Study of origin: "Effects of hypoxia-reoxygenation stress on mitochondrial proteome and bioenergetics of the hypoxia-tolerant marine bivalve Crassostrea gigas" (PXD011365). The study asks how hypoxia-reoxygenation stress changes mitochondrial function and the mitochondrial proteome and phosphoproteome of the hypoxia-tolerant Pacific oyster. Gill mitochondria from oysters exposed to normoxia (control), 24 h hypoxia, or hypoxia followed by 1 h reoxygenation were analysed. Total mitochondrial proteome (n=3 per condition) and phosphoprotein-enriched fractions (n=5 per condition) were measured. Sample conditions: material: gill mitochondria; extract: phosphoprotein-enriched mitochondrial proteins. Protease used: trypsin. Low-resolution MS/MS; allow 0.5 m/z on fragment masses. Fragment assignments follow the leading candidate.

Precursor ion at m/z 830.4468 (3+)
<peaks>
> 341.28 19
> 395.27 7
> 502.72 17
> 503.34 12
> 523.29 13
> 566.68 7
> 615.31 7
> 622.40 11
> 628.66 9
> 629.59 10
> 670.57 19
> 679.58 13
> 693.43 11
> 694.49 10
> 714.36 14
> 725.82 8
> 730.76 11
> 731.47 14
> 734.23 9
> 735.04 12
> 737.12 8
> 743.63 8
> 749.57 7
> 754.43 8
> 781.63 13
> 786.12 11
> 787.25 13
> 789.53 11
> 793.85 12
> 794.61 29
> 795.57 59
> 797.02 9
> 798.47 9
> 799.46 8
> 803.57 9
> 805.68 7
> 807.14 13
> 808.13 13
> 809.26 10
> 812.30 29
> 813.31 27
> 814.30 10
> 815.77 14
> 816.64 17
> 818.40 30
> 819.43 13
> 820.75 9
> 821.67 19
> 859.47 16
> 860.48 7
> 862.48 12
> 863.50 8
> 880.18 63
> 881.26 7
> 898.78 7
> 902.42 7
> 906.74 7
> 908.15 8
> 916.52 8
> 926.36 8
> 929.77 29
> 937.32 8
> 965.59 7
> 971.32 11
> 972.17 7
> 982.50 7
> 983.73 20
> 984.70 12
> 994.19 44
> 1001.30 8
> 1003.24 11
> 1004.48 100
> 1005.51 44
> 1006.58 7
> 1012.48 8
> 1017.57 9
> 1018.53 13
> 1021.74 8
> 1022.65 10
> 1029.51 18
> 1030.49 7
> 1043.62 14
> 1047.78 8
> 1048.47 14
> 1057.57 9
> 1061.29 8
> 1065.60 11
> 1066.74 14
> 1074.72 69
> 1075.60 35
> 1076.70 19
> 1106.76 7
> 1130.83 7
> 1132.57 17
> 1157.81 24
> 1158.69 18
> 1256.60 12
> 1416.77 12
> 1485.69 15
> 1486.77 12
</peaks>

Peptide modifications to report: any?
Negative.

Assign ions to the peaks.
395.27	y3
523.29	y4
566.68	y10^2+
622.40	y5
679.58	b13^2+
693.43	y6
714.36	b7-17
743.63	b14^2+
859.47	b8
860.48	b8 13C
880.18	y16^2+
916.52	b9
1004.48	y9
1005.51	y9 13C
1012.48	b10-17
1029.51	b10
1030.49	b10 13C
1132.57	y10
1256.60	b12
1485.69	b14
1486.77	b14 13C

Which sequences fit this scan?
ALDFGNLQGLQVTQPITAVQGYR [0.99]

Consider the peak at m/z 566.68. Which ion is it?
m/z 566.68 = y10^2+; the last 10 residues (QPITAVQGYR), charge 2+.

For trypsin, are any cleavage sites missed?
No missed sites.

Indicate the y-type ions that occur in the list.
y3, y4, y5, y6, y9, y10 and y16.